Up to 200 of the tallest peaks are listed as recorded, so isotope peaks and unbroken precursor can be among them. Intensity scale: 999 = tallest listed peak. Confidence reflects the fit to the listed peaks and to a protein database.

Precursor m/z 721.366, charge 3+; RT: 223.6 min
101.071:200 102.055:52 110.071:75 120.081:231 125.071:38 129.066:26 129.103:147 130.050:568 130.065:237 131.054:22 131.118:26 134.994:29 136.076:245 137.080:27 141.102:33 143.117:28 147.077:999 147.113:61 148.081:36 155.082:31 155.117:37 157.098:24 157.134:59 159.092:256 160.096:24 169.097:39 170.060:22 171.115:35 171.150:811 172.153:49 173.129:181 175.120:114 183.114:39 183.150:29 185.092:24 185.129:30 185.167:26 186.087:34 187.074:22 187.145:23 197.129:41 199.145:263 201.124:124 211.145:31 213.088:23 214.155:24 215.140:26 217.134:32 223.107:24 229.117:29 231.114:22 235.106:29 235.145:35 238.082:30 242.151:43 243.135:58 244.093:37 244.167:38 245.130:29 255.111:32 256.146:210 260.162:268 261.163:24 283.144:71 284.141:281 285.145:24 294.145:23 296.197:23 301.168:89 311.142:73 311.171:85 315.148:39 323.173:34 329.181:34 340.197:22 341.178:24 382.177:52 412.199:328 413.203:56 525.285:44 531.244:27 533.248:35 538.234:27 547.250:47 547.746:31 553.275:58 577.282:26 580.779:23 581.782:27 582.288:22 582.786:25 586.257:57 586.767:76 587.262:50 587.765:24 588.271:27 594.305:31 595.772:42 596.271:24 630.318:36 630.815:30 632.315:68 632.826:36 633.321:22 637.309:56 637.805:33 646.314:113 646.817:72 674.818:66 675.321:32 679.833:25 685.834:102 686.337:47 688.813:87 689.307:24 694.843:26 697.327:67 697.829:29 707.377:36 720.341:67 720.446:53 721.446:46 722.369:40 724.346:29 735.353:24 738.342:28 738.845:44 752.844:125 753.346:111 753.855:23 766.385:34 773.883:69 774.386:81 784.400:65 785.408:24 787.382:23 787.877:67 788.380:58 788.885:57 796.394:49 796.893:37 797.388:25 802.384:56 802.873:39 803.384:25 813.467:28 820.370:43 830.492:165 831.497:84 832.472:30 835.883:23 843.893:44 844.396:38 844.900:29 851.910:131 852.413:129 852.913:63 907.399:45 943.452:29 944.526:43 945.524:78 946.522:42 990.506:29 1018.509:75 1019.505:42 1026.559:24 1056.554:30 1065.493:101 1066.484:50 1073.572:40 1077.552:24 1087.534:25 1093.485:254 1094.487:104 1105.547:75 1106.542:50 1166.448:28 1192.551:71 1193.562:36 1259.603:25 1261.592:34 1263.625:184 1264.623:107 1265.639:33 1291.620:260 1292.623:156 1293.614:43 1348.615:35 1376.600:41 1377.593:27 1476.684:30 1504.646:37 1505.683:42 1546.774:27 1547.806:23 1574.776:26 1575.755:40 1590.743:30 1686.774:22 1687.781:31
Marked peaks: y1 147.077 | a2 171.150 | y1-NH3 130.050 | internal PWQ 412.199 | internal WP 284.141 | y2 260.162 | b2 199.145 | b12 1291.620 | imm. W 159.092 | internal WP-CO 256.146 | imm. Q 101.071 | y10-H2O 1263.625 | internal IS-CO 173.129 | b12 M+1 1292.623 | internal VG-CO 129.103 | b15(2+) 851.910 | b15(2+) M+1 852.413 | internal IS 201.124 | b12(2+) 646.314 | y10-H2O M+1 1264.623 | b13-H2O(2+) 685.834 | b10 1018.509 | imm. H 110.071 | b11 1105.547 | b12(2+) M+1 646.817 | y10-H2O(2+) 632.315 | b14(2+) 787.877 | b8 784.400 | b15(2+) M+2 852.913 | b14(2+) M+1 788.380 | b11(2+) 553.275 | y2-NH3 243.135 | b14(2+) M+2 788.885 | b12-H2O(2+) 637.309 | internal PWQ M+1 413.203 | imm. E 102.055 | b11 M+1 1106.542 | a2 M+1 172.153 | b13-H2O(2+) M+1 686.337 | internal PWQI 525.285 | y2-H2O 242.151 | b10 M+1 1019.505 | internal WQ 315.148 | internal IS-H2O 183.114 | internal GGE 244.093 | y1 M+1 148.081 | b8-H2O 766.385 | y3-H2O 329.181 | b12-H2O(2+) M+1 637.805 | b17-NH3(2+) 943.452 | b13(2+) 694.843 | y1-H2O 129.066 | b11-H2O 1087.534 | internal VG 157.098 | y2 M+1 261.163 | b8 M+1 785.408 | imm. W M+1 160.096 | a11 1077.552 | internal WP M+1 285.145 | internal GE 187.074 | y1-NH3 M+1 131.054
Rank 1: VVGGEDARPHSWPWQISLQ
Estimated confidence: very high, 99%
Modified residues: none | Formula: C98H144N28O28 | Intensity explained: 54% | Bonds covered: 10 of 18 | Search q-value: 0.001 | Precursor neutral mass: 2161.076 Da | Cleavage: one end was not made by the enzyme | Order not fixed by the main ion series: G3-R8, P9-H10, I16-S17

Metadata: Re-analysis of ten public label-free fecal metaproteomics datasets from healthy adults across several countries, aiming to define core and variable gut microbial functions and taxon contributions to metabolic pathways. Results are rank-based or averaged across datasets because preparation and analytical methods differ. Conditions of this sample: organism: human gut metagenome; material: feces; clinical group: healthy. Proteins were digested with trypsin. Spectra were acquired by HCD fragmentation; the instrument was orbitrap.